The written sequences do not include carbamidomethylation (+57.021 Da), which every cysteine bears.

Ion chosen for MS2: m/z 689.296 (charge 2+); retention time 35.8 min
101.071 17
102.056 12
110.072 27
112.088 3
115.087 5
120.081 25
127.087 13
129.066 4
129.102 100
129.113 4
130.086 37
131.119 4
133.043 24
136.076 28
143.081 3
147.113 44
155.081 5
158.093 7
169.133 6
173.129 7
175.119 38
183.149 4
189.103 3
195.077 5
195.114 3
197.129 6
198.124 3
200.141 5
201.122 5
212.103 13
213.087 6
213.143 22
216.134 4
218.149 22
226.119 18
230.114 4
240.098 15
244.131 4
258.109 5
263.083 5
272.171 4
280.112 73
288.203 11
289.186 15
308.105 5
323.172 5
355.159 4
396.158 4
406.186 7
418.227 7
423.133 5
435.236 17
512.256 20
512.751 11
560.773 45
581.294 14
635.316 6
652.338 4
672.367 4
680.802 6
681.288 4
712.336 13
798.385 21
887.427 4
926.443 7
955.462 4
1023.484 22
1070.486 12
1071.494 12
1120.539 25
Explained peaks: immonium E (102.056), immonium F (120.081), y1-H2O (129.102), y1-NH3 (130.086), a1 (133.043), immonium Y (136.076), y1 (147.113), y2-H2O (200.141), y2-NH3 (201.122), y2 (218.149), a2 (280.112), y3 (289.186), b2 (308.105), y4 (418.227), b3 (423.133), y5 (581.294), y6 (712.336), y8 (955.462), y9 (1070.486), y9 iso1 (1071.494)
Interpretation: CFDDKMYEAAK
Estimated confidence: secure, 99%
Formula: C59H88N14O20S2 | Organism: Dreissena polymorpha | Precursor neutral mass: 1376.577 Da

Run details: This one is from Dreissena polymorpha. Protein digestion was performed with trypsin. Source instrument: Q Exactive HF.